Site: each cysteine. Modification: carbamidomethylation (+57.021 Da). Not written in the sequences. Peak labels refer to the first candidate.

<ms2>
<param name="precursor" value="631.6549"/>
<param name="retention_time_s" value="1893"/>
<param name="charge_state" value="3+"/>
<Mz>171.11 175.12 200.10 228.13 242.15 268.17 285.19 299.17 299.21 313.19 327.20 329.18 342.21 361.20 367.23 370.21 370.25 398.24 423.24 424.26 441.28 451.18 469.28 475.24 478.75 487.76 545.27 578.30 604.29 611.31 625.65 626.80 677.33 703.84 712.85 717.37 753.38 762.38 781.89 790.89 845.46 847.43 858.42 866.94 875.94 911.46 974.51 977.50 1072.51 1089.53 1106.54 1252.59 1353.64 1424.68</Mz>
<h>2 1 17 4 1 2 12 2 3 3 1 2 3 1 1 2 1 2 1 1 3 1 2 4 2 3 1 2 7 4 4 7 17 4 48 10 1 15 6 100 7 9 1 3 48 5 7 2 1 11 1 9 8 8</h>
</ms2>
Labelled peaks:
internal GL 171.11
y1+ 175.12
b3+ 200.10
internal GLG 228.13
internal AGL 242.15
a4+ 285.19
internal AGLG 299.17
b4+ 313.19
internal GLGV 327.20
internal GVAT 329.18
a5+ 342.21
y2+ 361.20
b5+ 370.21
y6++ 423.24
a6+ 441.28
internal ATYD 451.18
b6+ 469.28
y3+ 475.24
y7-H2O++ 478.75
y7++ 487.76
y8++ 545.27
y4+ 604.29
precursor-H2O+++ 625.65
y9++ 626.80
y10++ 677.33
y11-H2O++ 703.84
y11++ 712.85
y5+ 717.37
y12-H2O++ 753.38
y12++ 762.38
y13-H2O++ 781.89
y13++ 790.89
y6+ 845.46
y14++ 847.43
y15-H2O++ 866.94
y15++ 875.94
y16++ 911.46
y7+ 974.51
y8-NH3+ 1072.51
y8+ 1089.53
y9+ 1252.59
y10+ 1353.64
y11+ 1424.68
Best candidate: AAGLGVATYDEKLENWR
Posterior probability: 99%
Lower-ranked matches: none
Modifications: none
Monoisotopic mass: 1891.9428 Da
Precursor error: +0.0 ppm
Intensity explained: 95%
Protein: p-aminobenzoate N-oxygenase AurF (FEAC_14740, A0A0D8FUP8)
Protein's organism: Ferrimicrobium acidiphilum
Measured neutral mass: 1891.943 Da
Order not fixed by the main ion series: none

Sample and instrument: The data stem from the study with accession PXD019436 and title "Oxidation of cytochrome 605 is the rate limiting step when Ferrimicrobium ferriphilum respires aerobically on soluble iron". Derived from Ferrimicrobium acidiphilum DSM 19497. Sample conditions: strain: DSM 19497; material: cells. Protein digestion was performed with trypsin. Run on Orbitrap Fusion, fragmented with HCD.